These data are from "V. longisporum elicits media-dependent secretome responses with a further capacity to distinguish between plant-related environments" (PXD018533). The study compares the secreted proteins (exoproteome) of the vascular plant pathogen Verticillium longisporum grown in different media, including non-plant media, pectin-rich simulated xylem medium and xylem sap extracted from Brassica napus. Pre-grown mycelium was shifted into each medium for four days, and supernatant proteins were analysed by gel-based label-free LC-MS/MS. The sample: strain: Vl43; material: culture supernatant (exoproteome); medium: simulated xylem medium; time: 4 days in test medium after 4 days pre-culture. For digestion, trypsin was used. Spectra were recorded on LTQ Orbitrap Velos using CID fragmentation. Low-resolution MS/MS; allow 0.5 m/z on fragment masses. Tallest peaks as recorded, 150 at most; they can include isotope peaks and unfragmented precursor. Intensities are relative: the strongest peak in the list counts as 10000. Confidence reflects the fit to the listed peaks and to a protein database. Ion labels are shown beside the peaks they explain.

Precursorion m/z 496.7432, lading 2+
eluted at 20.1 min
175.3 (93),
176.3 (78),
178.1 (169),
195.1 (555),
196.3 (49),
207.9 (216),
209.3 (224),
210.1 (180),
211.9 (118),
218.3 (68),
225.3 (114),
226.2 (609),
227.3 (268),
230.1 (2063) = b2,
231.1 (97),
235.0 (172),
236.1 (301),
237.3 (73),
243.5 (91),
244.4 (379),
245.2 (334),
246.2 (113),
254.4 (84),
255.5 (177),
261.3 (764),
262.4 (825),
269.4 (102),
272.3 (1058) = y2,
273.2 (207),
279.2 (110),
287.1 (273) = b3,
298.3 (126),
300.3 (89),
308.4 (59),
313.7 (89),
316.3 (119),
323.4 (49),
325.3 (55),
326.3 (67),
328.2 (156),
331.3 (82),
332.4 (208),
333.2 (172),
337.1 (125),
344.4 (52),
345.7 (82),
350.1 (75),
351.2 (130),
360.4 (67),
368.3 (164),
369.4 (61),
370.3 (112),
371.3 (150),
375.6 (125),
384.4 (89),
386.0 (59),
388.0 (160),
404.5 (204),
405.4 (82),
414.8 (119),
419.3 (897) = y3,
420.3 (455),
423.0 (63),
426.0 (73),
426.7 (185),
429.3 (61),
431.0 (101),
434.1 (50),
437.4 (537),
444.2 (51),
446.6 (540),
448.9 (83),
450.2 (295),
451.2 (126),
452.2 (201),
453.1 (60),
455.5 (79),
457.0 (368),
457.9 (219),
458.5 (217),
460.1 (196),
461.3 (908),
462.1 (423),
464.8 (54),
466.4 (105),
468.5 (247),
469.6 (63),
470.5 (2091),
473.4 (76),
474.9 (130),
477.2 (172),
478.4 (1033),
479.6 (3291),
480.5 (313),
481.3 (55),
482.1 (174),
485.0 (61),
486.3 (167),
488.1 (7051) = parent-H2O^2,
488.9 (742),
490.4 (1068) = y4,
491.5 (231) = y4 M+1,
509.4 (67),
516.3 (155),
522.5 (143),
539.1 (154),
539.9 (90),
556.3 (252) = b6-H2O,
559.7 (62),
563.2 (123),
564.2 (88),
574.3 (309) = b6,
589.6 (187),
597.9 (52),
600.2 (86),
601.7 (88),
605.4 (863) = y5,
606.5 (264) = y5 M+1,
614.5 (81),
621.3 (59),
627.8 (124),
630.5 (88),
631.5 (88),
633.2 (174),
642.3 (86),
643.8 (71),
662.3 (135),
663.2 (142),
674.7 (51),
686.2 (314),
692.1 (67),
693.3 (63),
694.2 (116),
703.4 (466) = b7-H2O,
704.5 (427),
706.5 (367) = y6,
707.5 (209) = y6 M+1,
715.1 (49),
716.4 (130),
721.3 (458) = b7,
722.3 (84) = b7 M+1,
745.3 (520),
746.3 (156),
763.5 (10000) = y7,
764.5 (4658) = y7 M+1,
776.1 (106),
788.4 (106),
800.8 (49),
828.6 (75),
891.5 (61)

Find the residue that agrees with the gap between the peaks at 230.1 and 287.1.
Difference 57.0, in line with glycine (G) (residue mass 57.0).

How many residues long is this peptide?
Number of residues: 9.

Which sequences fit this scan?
{"TQGTDAFPR": "99%"}

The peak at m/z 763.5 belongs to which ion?
mz=763.5; ion=y7; description=the last 7 residues (GTDAFPR), charge 1+

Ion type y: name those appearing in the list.
y2, y3, y4, y5, y6 and y7.

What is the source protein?
Aldose 1-epimerase (BN1723_006401, A0A0G4NEL1), residues 439 to 447 (other genes whose proteins hold it: 2).

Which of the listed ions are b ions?
b2, b3, b6 and b7.